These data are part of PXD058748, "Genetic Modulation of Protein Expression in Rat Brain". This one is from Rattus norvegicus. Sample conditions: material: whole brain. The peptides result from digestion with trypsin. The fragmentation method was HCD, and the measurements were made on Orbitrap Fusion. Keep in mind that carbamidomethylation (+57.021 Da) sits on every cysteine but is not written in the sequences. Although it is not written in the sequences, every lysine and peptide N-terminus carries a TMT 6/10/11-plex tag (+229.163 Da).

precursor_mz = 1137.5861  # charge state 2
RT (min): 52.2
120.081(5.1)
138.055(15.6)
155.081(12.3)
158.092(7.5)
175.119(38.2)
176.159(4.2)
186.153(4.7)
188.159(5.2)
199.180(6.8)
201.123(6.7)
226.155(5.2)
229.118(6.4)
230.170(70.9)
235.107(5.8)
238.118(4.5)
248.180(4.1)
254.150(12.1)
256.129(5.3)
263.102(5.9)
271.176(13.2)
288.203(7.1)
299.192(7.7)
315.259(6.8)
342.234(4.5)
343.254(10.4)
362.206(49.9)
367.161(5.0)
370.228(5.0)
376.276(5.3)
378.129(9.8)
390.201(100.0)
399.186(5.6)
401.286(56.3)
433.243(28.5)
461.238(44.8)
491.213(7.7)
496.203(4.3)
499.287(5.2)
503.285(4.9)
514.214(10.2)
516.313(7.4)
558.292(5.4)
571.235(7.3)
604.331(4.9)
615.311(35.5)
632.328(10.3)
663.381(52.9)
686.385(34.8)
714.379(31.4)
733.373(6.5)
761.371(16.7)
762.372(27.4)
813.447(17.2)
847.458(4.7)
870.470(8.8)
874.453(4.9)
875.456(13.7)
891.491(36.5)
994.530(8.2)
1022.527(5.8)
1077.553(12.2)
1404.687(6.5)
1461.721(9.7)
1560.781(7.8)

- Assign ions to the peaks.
  175.119 is y1; 288.203 is y2; 401.286 is y3; 516.313 is y4; 663.381 is y5; 891.491 is y7; 1077.553 is y9; 1404.687 is y12; 1461.721 is y13; 1560.781 is y14; 390.201 is b1; 461.238 is b2; 558.292 is b3; 615.311 is b4; 714.379 is b5; 813.447 is b6; 870.470 is b7; 158.092 is y1-NH3; 271.176 is y2-NH3; 499.287 is y4-NH3; 362.206 is a1; 433.243 is a2; 686.385 is a5; 155.081 is int(PG); 201.123 is int(DI-CO); 229.118 is int(DI); 235.107 is int(DF-CO); 238.118 is int(GPT-H2O); 254.150 is int(PGV); 256.129 is int(GPT); 263.102 is int(DF); 378.129 is int(DFD); 399.186 is int(PTEA); 491.213 is int(DIDF); 514.214 is int(PTEAD); 120.081 is imm. F; 230.170 is tag ion

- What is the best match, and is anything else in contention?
  CAPGVVGPTEADIDFDIIR [firm]

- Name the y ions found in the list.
  y1, y2, y3, y4, y5, y7, y9, y12, y13 and y14.

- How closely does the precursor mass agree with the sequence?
  The m/z should be 1137.5855 in theory, so the error is +0.5 ppm.

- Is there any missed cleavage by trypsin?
  No, none.

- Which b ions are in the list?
  b1, b2, b3, b4, b5, b6 and b7.